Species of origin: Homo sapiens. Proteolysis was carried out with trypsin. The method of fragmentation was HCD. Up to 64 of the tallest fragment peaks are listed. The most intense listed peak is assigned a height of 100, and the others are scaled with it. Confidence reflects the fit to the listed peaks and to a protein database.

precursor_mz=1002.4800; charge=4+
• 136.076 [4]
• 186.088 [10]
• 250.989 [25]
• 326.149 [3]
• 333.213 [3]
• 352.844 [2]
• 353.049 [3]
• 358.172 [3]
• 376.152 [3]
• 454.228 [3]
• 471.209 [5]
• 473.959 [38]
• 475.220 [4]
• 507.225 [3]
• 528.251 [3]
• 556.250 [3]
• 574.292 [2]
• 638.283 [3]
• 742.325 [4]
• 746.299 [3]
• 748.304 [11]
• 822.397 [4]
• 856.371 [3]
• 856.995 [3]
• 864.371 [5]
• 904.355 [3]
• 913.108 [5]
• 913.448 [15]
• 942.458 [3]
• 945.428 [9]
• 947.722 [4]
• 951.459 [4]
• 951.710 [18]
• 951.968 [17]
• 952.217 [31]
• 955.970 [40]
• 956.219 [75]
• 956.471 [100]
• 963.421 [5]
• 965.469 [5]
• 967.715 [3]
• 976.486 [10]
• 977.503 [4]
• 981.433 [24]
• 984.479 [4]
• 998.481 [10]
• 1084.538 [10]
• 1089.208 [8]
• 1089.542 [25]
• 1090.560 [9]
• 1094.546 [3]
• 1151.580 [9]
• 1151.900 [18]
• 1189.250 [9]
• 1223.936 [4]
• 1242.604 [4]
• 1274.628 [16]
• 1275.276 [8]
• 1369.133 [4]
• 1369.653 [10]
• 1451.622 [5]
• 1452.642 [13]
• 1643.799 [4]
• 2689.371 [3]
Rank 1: ANPGTN(+0.98)WGETLKPGPQQNWASKPQDNNVSNWGGAASVK
Assignment confidence: 35%
Next best: ANPGTNWGETLKPGPQQN(+0.98)WASKPQDNNVSNWGGAASVK (10%); ANPGTNWGETLKPGPQQ(+0.98)NWASKPQDNNVSNWGGAASVK (5%); ANPGTNWGETLKPGPQ(+0.98)QNWASKPQDNNVSNWGGAASVK (5%)
Too few site-determining ions to place the modification firmly.
Observed mass: 4005.891 Da
Fragment annotation (top candidate): y19-18^2 = 956.471; y36^4 = 956.219; y31^3 isotope = 1089.542; y36^3 = 1274.628; y26^3 isotope = 913.448; b2 = 186.088; y10 = 976.486; y31^3 = 1089.208; y26^3 = 913.108; y19^2 = 965.469; y16 = 1643.799; b7 = 742.325; y26^2 = 1369.133; y16^2 = 822.397; y3 = 333.213